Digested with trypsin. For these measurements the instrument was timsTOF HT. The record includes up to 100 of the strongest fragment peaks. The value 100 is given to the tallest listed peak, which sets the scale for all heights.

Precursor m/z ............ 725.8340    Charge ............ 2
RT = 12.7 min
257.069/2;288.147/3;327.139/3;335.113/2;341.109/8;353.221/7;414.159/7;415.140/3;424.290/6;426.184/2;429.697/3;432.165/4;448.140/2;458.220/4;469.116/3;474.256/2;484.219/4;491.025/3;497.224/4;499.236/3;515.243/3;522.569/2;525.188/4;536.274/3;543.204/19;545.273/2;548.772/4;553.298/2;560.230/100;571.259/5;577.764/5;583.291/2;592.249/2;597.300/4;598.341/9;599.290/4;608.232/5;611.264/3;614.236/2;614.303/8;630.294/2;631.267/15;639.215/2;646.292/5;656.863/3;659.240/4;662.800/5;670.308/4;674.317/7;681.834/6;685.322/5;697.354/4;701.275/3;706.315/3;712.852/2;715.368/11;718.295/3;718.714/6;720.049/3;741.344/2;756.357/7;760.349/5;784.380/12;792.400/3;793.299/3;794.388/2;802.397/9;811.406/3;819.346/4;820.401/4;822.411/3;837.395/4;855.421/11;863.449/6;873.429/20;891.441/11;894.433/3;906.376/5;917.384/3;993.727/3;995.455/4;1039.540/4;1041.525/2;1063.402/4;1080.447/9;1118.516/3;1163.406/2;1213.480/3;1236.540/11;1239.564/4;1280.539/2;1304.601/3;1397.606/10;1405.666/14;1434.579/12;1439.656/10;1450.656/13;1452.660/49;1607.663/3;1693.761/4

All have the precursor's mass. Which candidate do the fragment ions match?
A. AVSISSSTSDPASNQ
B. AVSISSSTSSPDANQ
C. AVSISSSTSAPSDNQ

The answer is C, AVSISSSTSAPSDNQ. Matches among the b and y ions: 8 for A, 8 for B and 10 for C.

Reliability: 99%
Annotated peaks: y(5) at 560.230, y(6) at 631.267, y(7) at 718.295, y(8) at 819.346, y(9) at 906.376, y(11) at 1080.447, y(13) at 1280.539, b(9) at 820.401, b(10) at 891.441, b(14) at 1304.601, y(5)-NH3 at 543.204, y(6)-NH3 at 614.236, y(7)-NH3 at 701.275, y(11)-NH3 at 1063.402, b(4)-H2O at 353.221, b(8)-H2O at 715.368, b(9)-H2O at 802.397, b(10)-H2O at 873.429, a(10) at 863.449, precursor at 1450.656, internal PSDN at 414.159